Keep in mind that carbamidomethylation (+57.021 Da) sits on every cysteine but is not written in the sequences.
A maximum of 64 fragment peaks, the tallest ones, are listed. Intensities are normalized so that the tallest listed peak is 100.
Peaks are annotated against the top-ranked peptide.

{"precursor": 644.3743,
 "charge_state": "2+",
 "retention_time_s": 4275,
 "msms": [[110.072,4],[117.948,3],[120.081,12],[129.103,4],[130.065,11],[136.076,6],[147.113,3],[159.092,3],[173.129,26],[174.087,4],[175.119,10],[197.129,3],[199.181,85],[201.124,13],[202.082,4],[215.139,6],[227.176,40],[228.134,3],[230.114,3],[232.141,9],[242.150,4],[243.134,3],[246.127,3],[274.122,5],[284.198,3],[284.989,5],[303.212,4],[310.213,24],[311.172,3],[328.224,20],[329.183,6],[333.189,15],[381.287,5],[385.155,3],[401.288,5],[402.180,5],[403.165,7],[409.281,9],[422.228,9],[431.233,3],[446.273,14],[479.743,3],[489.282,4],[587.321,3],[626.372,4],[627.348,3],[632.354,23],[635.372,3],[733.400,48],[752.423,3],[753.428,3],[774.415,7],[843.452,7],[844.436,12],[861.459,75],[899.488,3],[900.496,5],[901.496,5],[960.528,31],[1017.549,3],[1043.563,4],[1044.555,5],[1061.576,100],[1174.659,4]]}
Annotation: 159.092 (immonium W); 173.129 (int TV-CO); 175.119 (y1); 197.129 (int IT-H2O); 199.181 (a2); 201.124 (int TV); 215.139 (int IT); 227.176 (b2); 228.134 (int VQ); 230.114 (int QT); 232.141 (y2); 310.213 (b3-H2O); 311.172 (int TVQ-H2O); 328.224 (b3); 329.183 (int TVQ); 333.189 (y3); 409.281 (b4-H2O); 422.228 (y7-H2O++); 431.233 (y7++); 446.273 (y4); 632.354 (y5); 635.372 (parent-H2O++); 733.400 (y6); 843.452 (y7-H2O); 844.436 (y7-NH3); 861.459 (y7); 960.528 (y8); 1043.563 (y9-H2O); 1044.555 (y9-NH3); 1061.576 (y9); 1174.659 (y10)
Possible identities: {"LITVQTWLTGR": "firm, 99%"}
PTMs: none
Molecular formula: C59H98N16O16
Theoretical neutral mass: 1286.7347 Da
Mass error: -0.5 ppm
Explained intensity: 81%
Backbone bonds with an ion: 10 of 10
Source protein: ATP synthase F(0) complex subunit a (mt-atp6, Q9MIY5)

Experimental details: Sample: Danio rerio. The sample: material: gastrointestinal tract. Proteins were cut into peptides with trypsin. MS instrument: Q Exactive HF | fragmentation: HCD.